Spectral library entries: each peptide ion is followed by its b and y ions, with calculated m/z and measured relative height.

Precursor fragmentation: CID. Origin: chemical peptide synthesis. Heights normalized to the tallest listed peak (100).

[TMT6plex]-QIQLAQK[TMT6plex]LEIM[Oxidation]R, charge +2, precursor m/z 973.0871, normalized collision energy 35
358.229	48	b(1)+
435.238	16	y(3)+
471.313	39	b(2)+
564.281	10	y(4)+
599.371	52	b(3)+
617.363	6	y(8)++
634.908	6	b(7)++
673.905	3	y(9)++
677.365	16	y(5)+
691.450	13	b(8)++
712.456	48	b(4)+
737.934	3	y(10)++
755.971	32	b(9)++
783.493	48	b(5)+
794.476	13	y(11)++
812.514	48	b(10)++
886.031	23	b(11)++
911.551	100	b(6)+
1034.623	13	y(6)+
1162.682	13	y(7)+
1233.719	23	y(8)+
1268.809	23	b(7)+
1346.803	10	y(9)+
1381.893	29	b(8)+
1474.861	19	y(10)+
1510.936	65	b(9)+
1587.945	19	y(11)+
1624.020	19	b(10)+
1771.055	19	b(11)+

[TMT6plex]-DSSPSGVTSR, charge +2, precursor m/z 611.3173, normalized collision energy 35
175.119	10	y(1)+
262.151	3	y(2)+
345.197	52	b(1)+
363.199	6	y(3)+
432.229	23	b(2)+
439.222	2	y(9)++
462.267	4	y(4)+
519.289	46	y(5)+
606.321	2	y(6)+
616.314	1	b(4)+
703.373	67	y(7)+
760.367	41	b(6)+
790.405	31	y(8)+
859.436	70	b(7)+
877.437	100	y(9)+
960.484	26	b(8)+
1047.516	23	b(9)+

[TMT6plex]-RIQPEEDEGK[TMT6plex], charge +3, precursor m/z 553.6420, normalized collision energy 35
188.642	2	y(1)++
193.639	5	b(1)++
217.152	2	y(2)++
250.181	1	b(2)++
281.674	3	y(3)++
314.211	21	b(3)++
339.187	3	y(4)++
362.737	7	b(4)++
376.276	30	y(1)+
386.271	13	b(1)+
403.708	3	y(5)++
427.258	82	b(5)++
433.297	93	y(2)+
468.230	6	y(6)++
491.780	100	b(6)++
499.355	23	b(2)+
516.756	29	y(7)++
549.293	1	b(7)++
562.340	82	y(3)+
580.785	4	y(8)++
613.814	65	b(8)++
627.414	36	b(3)+
637.327	8	y(9)++
642.325	11	b(9)++
677.367	50	y(4)+
724.467	2	b(4)+
806.409	35	y(5)+
853.509	9	b(5)+
935.452	4	y(6)+
982.552	6	b(6)+
1032.505	10	y(7)+
1097.579	8	b(7)+
1226.621	2	b(8)+
1283.643	2	b(9)+

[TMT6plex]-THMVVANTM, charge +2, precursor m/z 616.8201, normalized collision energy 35
251.106	10	y(2)+
349.696	15	b(4)++
365.149	7	y(3)+
399.231	23	b(5)++
434.749	48	b(6)++
436.186	11	y(4)+
468.277	10	b(2)+
491.771	74	b(7)++
535.254	22	y(5)+
542.295	100	b(8)++
599.317	32	b(3)+
634.323	3	y(6)+
698.386	51	b(4)+
765.363	3	y(7)+
797.454	75	b(5)+
868.491	49	b(6)+
982.534	15	b(7)+

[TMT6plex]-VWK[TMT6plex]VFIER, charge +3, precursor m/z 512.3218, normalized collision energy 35
175.119	14	y(1)+
329.239	7	b(1)+
417.246	2	y(3)+
436.792	14	b(3)++
486.326	18	b(4)++
559.860	36	b(5)++
564.314	4	y(4)+
603.863	34	y(7)++
616.402	36	b(6)++
663.382	3	y(5)+
680.923	100	b(7)++
1206.720	1	y(7)+

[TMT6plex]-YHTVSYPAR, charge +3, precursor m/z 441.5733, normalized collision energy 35
175.119	4	y(1)+
253.640	1	y(4)++
265.650	8	b(2)++
316.174	38	b(3)++
343.209	65	y(3)+
346.690	2	y(6)++
365.708	25	b(4)++
393.234	2	b(1)+
397.214	3	y(7)++
409.224	10	b(5)++
490.756	2	b(6)++
506.272	13	y(4)+
530.292	21	b(2)+
539.282	1	b(7)++
574.801	4	b(8)++
593.304	100	y(5)+
631.340	5	b(3)+
692.373	13	y(6)+
793.420	2	y(7)+

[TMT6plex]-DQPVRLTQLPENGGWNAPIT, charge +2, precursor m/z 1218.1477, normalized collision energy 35
345.197	3	b(1)+
473.256	3	b(2)+
669.377	2	b(4)+
753.927	4	b(11)++
810.949	5	b(12)++
825.478	3	b(5)+
839.460	3	b(13)++
867.970	9	b(14)++
929.448	1	y(9)+
938.562	5	b(6)+
961.010	7	b(15)++
1018.032	83	b(16)++
1039.610	20	b(7)+
1046.053	7	y(19)++
1053.550	100	b(17)++
1102.077	10	b(18)++
1155.543	20	y(11)+
1158.619	52	b(19)++
1167.668	18	b(8)+
1268.627	4	y(12)+
1280.752	59	b(9)+
1377.805	1	b(10)+
1506.848	10	b(11)+
1620.891	6	b(12)+
1677.912	2	b(13)+
1734.934	3	b(14)+
1766.918	2	y(16)+
1921.013	3	b(15)+
1963.040	4	y(18)+